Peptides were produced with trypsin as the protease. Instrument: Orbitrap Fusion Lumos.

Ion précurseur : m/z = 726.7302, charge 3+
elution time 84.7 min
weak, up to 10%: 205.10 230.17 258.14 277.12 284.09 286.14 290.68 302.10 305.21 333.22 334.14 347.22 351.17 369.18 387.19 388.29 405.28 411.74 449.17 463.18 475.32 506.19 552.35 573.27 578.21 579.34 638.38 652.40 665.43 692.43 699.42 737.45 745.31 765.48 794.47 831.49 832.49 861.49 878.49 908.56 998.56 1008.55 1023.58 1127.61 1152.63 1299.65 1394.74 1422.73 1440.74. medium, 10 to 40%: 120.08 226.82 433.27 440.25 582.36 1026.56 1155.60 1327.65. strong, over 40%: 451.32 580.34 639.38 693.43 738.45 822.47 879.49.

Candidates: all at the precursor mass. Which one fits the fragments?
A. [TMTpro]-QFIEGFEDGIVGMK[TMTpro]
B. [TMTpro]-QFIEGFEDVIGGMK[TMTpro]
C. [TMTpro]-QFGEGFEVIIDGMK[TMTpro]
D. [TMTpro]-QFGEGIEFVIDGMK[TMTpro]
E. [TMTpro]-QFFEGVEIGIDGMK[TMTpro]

Answer: A

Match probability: 0.99
Labelled peaks: Imm-F 120.08, int. GF 205.10, int. FE 277.12, int. EDG-H2O 284.09, int. DGI 286.14, int. EDG 302.10, tag ion 305.21, int. EGF 334.14, a1 405.28, b1 433.27, int. GFED 449.17, y1 451.32, int. EGFE 463.18, a2 552.35, b2 580.34, y2 582.36, y3 639.38, a3 665.43, b3 693.43, y4 738.45, a4 794.47, b4 822.47, b5-H2O 861.49, b5 879.49, y6 908.56, a6 998.56, b6-H2O 1008.55, y7 1023.58, b6 1026.56, a7 1127.61, y8 1152.63, b7 1155.60, a9 1299.65, b9 1327.65, b10-H2O 1422.73, b10 1440.74